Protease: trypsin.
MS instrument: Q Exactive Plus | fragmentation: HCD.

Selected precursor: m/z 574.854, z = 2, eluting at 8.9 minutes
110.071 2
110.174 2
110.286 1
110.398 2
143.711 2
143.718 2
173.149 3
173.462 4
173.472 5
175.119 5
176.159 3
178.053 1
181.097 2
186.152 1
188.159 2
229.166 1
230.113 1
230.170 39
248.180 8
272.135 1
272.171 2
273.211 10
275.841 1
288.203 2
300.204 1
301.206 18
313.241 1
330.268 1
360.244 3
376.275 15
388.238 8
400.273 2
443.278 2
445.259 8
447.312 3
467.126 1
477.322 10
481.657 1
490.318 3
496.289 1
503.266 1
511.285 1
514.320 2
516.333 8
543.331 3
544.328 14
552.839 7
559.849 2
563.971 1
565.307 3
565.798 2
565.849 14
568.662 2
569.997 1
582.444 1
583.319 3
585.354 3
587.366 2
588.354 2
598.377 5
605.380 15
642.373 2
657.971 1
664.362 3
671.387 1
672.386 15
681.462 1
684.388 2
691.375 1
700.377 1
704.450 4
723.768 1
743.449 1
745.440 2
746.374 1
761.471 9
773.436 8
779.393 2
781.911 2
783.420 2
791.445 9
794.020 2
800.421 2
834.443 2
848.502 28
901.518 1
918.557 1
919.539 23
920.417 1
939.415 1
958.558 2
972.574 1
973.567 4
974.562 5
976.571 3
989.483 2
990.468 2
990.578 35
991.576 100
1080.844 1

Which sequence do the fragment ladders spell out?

The neutral mass is 1147.693 Da for the 2+ precursor at m/z 574.854.

The y-ion series, read from the C-terminus, with a start of 19.018 (water plus a proton):
y1 376.275: +357.257 = K(+229.16)
y2 477.322: +101.047 = T
y3 605.380: +128.058 = Q
y4 704.450: +99.070 = V
y5 761.471: +57.021 = G
y6 848.502: +87.031 = S
From the final y ion to the whole peptide (MH+): 300.20 = A with the terminal +229.16

b series, N-terminal end first, starting from the mass of a proton (1.007):
b1 301.206: +300.199 = A with the terminal +229.16
b2 388.238: +87.032 = S
b3 445.259: +57.021 = G
b4 544.328: +99.069 = V
b5 672.386: +128.058 = Q
b6 773.436: +101.050 = T
What remains between the final b ion and the whole peptide (MH+, less water)? 357.25 = K(+229.16)

The match is (tmt)-ASGVQTK(tmt) (calculated mass 1147.697 Da).

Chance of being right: 0.99
Explained peaks: whole tag (230.170) | a1 (273.211) | b1 (301.206) | a2 (360.244) | y1 (376.275) | b2 (388.238) | b3 (445.259) | y2 (477.322) | a4 (516.333) | b4 (544.328) | parent-H2O^2 (565.849) | y3-H2O (587.366) | y3-NH3 (588.354) | y3 (605.380) | b5 (672.386) | y4 (704.450) | a6 (745.440) | y5 (761.471) | b6 (773.436) | y6 (848.502)